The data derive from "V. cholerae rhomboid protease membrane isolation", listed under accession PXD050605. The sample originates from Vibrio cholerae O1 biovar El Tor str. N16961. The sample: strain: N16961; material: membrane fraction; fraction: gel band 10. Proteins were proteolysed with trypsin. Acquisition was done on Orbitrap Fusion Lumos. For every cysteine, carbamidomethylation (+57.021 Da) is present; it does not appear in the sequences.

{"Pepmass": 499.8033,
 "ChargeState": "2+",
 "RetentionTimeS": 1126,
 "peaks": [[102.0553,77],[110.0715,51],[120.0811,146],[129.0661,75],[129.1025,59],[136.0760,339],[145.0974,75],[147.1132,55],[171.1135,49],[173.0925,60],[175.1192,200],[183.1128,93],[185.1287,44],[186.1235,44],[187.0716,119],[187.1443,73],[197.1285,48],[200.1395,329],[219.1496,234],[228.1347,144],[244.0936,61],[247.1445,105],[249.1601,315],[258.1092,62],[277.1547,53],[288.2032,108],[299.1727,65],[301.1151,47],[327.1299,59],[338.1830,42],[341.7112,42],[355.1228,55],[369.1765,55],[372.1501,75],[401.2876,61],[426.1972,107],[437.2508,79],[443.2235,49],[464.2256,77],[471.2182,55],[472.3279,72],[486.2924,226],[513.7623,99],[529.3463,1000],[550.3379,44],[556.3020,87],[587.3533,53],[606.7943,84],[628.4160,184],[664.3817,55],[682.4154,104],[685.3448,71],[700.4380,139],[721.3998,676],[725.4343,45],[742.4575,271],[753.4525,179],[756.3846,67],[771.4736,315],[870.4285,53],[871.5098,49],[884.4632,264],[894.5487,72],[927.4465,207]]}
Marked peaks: 129.1025 (y1-H2O+) | 147.1132 (y1+) | 200.1395 (a2+) | 228.1347 (b2+) | 299.1727 (b3+) | 587.3533 (y5+) | 700.4380 (y6+) | 771.4736 (y7+)
Assignment: NLALQQLAK (good, 90%)
Modified residues: none; Monoisotopic mass: 997.5920 Da; Share of listed intensity explained: 14%; Backbone bonds with an ion: 4 of 8; Precursor neutral mass: 997.592 Da; Order taken from the database: N1-L2, Q5-A8
Probable co-eluting peptide: AGENVGALLR (2+, m/z 500.28): 129.0661 (b2+) | 175.1192 (y1+) | 258.1092 (b3+) | 288.2032 (y2+) | 372.1501 (b4+) | 401.2876 (y3+) | 471.2182 (b5+) | 472.3279 (y4+) | 529.3463 (y5+) | 628.4160 (y6+) | 742.4575 (y7+)